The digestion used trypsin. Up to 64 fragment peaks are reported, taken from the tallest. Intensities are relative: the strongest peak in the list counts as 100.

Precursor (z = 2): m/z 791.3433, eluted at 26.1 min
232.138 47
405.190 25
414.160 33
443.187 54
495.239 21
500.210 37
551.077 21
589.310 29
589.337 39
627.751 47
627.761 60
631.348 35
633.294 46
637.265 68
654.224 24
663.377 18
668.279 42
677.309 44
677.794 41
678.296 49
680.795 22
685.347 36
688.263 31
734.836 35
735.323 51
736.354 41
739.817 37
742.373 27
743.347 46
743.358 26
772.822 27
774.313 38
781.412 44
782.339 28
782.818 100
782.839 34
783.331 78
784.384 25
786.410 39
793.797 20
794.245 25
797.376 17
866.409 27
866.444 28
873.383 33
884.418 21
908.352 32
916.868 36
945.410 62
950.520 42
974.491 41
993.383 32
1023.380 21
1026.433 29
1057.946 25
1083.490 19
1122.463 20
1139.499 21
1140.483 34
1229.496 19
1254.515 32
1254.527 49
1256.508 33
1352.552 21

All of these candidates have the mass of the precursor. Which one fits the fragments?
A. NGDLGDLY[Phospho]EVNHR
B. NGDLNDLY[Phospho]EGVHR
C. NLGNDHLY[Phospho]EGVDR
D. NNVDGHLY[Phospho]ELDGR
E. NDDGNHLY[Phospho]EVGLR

Candidate D. Matched b and y ions: 0 for A, 0 for B, 0 for C, 10 for D and 0 for E.

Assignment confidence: high, 99%
Peak assignments: 232.138 y_2+, 945.410 y_7+, 1139.499 y_9+, 1254.515 y_10+, 627.761 y_10++, 677.309 y_11++, 443.187 b_4+, 500.210 b_5+, 637.265 b_6+, 993.383 b_8+, 1122.463 y_9-NH3+, 668.279 y_11-H2O++, 782.339 prec-H2O++, 782.818 prec-NH3++, 782.839 prec-H2O++ 13C